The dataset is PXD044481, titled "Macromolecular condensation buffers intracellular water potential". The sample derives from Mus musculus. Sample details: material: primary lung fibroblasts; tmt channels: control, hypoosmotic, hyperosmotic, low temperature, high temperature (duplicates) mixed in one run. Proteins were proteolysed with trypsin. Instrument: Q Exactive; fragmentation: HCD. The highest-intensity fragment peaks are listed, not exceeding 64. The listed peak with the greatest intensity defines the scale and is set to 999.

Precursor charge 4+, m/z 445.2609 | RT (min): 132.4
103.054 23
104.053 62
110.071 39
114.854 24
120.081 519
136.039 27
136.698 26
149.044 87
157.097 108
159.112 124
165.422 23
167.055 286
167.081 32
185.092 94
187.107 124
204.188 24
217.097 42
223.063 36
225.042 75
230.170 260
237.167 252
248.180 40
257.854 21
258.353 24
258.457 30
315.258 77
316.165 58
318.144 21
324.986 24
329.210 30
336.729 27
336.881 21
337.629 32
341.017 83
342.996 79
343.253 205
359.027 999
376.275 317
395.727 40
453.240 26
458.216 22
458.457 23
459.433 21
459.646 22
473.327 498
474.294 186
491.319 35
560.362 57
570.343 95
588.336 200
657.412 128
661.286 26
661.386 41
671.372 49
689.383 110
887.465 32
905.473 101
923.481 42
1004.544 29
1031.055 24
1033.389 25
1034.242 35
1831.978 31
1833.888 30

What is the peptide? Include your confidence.
1. (+229.16)-IMNTFSVVPSPK(+229.16)	99%

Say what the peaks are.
{"104.053": "immonium M", "120.081": "immonium F", "157.097": "internal PS-CO", "159.112": "internal SV-CO", "167.081": "internal PS-H2O", "185.092": "internal PS", "187.107": "internal SV", "230.170": "whole tag", "237.167": "y2++", "315.258": "a1", "329.210": "y4++", "343.253": "b1", "376.275": "y1", "473.327": "y2", "474.294": "b2", "560.362": "y3", "588.336": "b3", "657.412": "y4", "661.386": "a4", "671.372": "b4-H2O", "689.383": "b4", "905.473": "b6-H2O", "923.481": "b6", "1004.544": "b7-H2O"}

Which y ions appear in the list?
y1, y2, y3 and y4.